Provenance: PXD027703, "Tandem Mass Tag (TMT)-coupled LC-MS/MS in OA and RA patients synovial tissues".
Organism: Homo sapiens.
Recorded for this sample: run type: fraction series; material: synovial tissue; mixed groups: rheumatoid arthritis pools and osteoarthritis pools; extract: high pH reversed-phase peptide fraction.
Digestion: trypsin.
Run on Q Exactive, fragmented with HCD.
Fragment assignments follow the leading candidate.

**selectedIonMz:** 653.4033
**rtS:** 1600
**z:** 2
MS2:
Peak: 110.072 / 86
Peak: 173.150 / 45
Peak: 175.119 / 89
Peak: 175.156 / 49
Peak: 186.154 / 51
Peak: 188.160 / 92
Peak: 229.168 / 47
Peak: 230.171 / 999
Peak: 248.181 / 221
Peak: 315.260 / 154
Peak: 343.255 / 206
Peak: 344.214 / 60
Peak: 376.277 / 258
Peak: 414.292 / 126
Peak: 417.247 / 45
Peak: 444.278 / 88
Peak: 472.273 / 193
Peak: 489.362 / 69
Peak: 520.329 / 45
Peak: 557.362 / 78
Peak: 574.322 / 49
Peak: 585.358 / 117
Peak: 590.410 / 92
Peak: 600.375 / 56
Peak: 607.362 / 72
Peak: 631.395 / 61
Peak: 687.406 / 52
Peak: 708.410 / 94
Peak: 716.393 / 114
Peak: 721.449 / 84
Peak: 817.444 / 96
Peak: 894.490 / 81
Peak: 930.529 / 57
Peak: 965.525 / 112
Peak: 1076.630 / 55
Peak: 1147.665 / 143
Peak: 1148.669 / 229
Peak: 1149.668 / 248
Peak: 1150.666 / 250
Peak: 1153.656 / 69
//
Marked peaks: 376.277 [y1 +K(tmt)] | 489.362 [y2 +L] | 590.410 [y3 +T] | 721.449 [y4 +M] | 344.214 [b2 +(tmt)-GG] | 472.273 [b3 +Q] | 585.358 [b4 +I] | 716.393 [b5 +M] | 817.444 [b6 +T] | 930.529 [b7 +L] | 444.278 [a3] | 557.362 [a4] | 230.171 [cleaved tag]
Putative peptide: (tmt)-GGQIMTLK(tmt)
Estimated confidence: 99%
Alternatives: -
PTMs: a TMT 6/10/11-plex tag on the N-terminus and a TMT 6/10/11-plex tag on K8 | Formula: C52[13C]8H106N12[15N]2O15S | Calculated mass: 1304.7892 Da | Error: +2.2 ppm | Intensity explained: 45% | Species: Homo sapiens | Observed mass: 1304.792 Da